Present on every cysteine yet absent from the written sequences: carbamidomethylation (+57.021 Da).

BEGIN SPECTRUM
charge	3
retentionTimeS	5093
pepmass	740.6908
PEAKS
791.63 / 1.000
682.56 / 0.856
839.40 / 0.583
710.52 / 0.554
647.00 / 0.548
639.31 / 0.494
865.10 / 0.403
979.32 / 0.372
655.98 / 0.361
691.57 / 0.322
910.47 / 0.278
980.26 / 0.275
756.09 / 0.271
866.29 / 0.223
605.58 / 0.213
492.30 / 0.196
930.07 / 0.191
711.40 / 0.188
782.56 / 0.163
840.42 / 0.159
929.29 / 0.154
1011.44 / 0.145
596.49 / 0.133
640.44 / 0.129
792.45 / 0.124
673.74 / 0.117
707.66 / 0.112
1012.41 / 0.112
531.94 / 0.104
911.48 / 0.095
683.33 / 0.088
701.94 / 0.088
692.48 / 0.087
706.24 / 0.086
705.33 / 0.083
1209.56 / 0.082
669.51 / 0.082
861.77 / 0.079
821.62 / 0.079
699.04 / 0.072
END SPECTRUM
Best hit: LVTHHYDITETAEAFETSR, probability 99%
Chemical formula: C97H146N26O34; Theoretical neutral mass: 2219.0495 Da; Share of listed intensity explained: 78%; Precursor neutral mass: 2219.051 Da; Residues the ladder does not order: L1-E10, T17-R19
Explained peaks:
492.30  y(4)
639.31  y(5)
710.52  y(6)
839.40  y(7)
910.47  y(8)
1011.44  y(9)
1209.56  b(10)
605.58  b(10)^2+
655.98  b(11)^2+
691.57  b(12)^2+
756.09  b(13)^2+
791.63  b(14)^2+
865.10  b(15)^2+
929.29  b(16)^2+
531.94  b(9)-18^2+
596.49  b(10)-18^2+
647.00  b(11)-18^2+
782.56  b(14)-18^2+
682.56  b(12)-18^2+ or b(18)^3+
640.44  y(5) isotope
711.40  y(6) isotope
840.42  y(7) isotope
911.48  y(8) isotope
1012.41  y(9) isotope

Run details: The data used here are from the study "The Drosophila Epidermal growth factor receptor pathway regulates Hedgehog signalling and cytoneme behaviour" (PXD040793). The sample derives from Drosophila melanogaster. The sample: material: whole larvae; genotype: act-Gal4, Gal80ts > UAS-Ihog-RFP; treatment: RFP-Trap pull-down of Ihog-RFP; time: 18 h transgene expression; extract: RFP-Trap immunoprecipitate. Digested with trypsin. The mass spectrometer used was LTQ Orbitrap Velos, with CID as the fragmentation method. The fragment scans are low resolution (about ±0.5 m/z).